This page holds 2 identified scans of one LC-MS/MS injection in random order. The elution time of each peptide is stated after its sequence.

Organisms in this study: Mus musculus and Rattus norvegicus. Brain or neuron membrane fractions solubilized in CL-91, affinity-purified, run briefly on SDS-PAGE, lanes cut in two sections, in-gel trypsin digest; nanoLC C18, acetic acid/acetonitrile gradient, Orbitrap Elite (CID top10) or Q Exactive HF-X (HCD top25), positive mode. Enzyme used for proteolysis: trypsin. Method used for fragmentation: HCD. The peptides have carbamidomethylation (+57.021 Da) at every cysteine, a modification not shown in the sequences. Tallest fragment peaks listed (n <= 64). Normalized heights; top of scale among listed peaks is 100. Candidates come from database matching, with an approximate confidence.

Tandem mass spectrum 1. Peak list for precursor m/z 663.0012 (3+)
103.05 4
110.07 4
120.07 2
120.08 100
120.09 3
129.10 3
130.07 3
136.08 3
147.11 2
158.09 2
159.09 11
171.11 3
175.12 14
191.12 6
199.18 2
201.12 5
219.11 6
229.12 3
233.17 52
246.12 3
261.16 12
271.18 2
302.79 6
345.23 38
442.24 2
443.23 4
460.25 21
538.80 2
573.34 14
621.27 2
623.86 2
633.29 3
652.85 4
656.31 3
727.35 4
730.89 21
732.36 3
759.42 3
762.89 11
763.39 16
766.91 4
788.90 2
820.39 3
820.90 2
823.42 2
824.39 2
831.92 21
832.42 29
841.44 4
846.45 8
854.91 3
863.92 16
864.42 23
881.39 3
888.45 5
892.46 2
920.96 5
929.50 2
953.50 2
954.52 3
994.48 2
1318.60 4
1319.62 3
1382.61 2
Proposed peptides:
1) FLSDFRDLM[Oxidation]SWIN[Deamidated]GIR (99%)
Peak labels:
| m/z | ion |
|---|---|
| 120.08 | F immonium |
| 158.09 | y1-NH3 |
| 159.09 | W immonium |
| 171.11 | int(GI) |
| 175.12 | y1 |
| 201.12 | int(LS) |
| 229.12 | int(DL) |
| 233.17 | a2 |
| 261.16 | b2 |
| 271.18 | y2-NH3 |
| 345.23 | y3 |
| 442.24 | y4-H2O |
| 443.23 | y4-NH3 |
| 460.25 | y4 |
| 573.34 | y5 |
| 730.89 | y12-CH4SO^2+ |
| 759.42 | y6 |
| 762.89 | y12^2+ |
| 763.39 | y12^2+ isotope |
| 831.92 | y14-CH4SO^2+ |
| 832.42 | y14-CH4SO^2+ isotope |
| 846.45 | y7 |
| 854.91 | y14-H2O^2+ |
| 863.92 | y14^2+ |
| 864.42 | y14^2+ isotope |
tR = 70.8 min

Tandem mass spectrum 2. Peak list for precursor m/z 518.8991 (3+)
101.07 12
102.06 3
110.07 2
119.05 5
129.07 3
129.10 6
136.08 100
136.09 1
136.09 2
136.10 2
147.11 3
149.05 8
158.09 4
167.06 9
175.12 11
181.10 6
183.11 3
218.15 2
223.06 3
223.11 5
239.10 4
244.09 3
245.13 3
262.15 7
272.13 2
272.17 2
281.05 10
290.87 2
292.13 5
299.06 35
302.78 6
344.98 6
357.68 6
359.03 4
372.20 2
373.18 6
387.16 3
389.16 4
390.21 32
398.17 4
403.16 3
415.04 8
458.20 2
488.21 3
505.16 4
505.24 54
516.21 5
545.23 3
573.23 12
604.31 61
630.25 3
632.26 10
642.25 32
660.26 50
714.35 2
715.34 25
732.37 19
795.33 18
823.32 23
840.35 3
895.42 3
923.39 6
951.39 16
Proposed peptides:
1) N[Deamidated]RDEGSYQVDQSR (99%)
Peak labels:
| m/z | ion |
|---|---|
| 101.07 | Q immonium |
| 102.06 | E immonium |
| 136.08 | Y immonium |
| 158.09 | y1-NH3 |
| 175.12 | y1 |
| 244.09 | int(DQ) |
| 245.13 | y2-NH3 |
| 262.15 | y2 |
| 272.13 | b2 |
| 292.13 | int(YQ) |
| 357.68 | y6-H2O^2+ |
| 372.20 | y3-H2O |
| 373.18 | y3-NH3 |
| 387.16 | b3 |
| 390.21 | y3 |
| 403.16 | b7-H2O^2+ |
| 458.20 | int(RDEG) |
| 488.21 | y4-NH3 |
| 505.24 | y4 |
| 516.21 | b4 |
| 545.23 | a5 |
| 573.23 | b5 |
| 604.31 | y5 |
| 632.26 | a6 |
| 642.25 | b6-H2O |
| 660.26 | b6 |
| 714.35 | y6-H2O |
| 715.34 | y6-NH3 |
| 732.37 | y6 |
| 795.33 | a7 |
| 823.32 | b7 |
| 895.42 | y7 |
| 923.39 | a8 |
| 951.39 | b8 |
tR = 22.6 min